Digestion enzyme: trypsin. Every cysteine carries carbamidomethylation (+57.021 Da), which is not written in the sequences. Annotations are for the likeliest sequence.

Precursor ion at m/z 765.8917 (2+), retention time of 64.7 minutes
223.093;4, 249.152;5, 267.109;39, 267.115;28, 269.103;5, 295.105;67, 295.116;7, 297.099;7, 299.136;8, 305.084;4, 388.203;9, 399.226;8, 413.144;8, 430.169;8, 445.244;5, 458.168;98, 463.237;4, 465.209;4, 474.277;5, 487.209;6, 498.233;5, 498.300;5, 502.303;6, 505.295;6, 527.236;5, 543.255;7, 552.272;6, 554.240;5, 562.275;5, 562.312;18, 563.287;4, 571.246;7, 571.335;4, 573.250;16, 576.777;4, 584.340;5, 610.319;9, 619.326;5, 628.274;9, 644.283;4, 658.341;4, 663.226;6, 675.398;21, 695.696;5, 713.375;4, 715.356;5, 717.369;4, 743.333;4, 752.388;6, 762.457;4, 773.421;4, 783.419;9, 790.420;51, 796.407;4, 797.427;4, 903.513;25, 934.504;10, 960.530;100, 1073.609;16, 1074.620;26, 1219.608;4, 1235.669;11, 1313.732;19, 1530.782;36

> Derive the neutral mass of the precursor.
Mass (neutral) 1529.769 Da, computed as (m/z − 1.00728) × 2.

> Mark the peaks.
y10	960.530
b3	458.168
y8	790.420
parent	1530.782
a2	267.115
y9	903.513
y7	675.398
y6	562.312
y11	1073.609
y12-NH3++	610.319
b5	628.274
a3	430.169
a4	543.255
b2	295.116
b4	571.246
y5	505.295

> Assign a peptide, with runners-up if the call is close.
- MYYIGIDLGTSAVK (0.99)

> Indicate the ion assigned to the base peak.
The identity of the m/z 960.530 peak is y10: the last 10 residues (GIDLGTSAVK), charge 1+.